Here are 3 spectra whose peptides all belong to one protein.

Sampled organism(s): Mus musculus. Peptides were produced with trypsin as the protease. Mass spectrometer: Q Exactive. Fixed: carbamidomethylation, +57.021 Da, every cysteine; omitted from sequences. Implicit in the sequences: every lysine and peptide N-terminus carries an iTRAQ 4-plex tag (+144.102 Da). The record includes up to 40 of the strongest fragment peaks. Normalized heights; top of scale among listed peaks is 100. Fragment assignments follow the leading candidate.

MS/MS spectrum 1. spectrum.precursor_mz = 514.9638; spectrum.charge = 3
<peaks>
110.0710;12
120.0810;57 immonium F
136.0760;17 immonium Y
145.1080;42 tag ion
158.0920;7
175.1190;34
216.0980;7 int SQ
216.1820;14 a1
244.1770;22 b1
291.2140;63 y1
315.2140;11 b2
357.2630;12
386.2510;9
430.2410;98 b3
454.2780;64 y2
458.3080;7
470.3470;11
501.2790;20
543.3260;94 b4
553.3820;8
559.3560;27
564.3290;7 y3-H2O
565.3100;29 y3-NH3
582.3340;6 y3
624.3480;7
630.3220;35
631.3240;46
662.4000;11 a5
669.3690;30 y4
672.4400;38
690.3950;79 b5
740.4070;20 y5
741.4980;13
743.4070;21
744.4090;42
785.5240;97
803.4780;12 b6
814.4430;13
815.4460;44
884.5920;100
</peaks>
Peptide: VADIFLASQYK (0.99)

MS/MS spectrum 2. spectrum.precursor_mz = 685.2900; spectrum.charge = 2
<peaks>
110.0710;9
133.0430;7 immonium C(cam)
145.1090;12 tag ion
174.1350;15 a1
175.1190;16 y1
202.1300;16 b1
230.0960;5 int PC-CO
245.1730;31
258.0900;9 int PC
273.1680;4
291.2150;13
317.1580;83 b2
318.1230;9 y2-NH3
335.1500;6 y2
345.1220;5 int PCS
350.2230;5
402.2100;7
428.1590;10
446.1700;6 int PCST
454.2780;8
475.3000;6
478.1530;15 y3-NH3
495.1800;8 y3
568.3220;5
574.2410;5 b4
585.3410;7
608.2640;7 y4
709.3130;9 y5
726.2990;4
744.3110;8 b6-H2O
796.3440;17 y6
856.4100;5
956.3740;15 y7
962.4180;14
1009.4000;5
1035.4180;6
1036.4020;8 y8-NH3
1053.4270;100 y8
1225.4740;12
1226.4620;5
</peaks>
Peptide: GDPCSTICCR (0.99)

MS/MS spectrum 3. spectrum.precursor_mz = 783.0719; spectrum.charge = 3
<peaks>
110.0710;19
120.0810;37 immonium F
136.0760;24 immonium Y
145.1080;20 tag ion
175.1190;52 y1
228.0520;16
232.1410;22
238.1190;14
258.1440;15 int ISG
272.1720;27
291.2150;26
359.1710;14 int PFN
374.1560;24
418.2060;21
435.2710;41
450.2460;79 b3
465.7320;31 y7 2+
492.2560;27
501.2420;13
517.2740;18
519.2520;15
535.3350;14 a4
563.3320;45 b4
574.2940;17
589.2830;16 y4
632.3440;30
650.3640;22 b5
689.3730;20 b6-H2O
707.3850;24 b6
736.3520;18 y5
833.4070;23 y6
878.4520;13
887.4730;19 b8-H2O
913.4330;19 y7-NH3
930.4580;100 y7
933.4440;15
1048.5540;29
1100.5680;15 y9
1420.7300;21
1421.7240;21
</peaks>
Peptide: AYAISGPTVQDGLPPFNWNR (0.99)

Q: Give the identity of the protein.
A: Phospholipase B-like 1 (Plbd1, Q8VCI0).

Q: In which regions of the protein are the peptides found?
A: GDPCSTICCR (468-477), VADIFLASQYK (495-505), AYAISGPTVQDGLPPFNWNR (506-525).

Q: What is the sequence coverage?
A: 41 out of 550 residues (7%).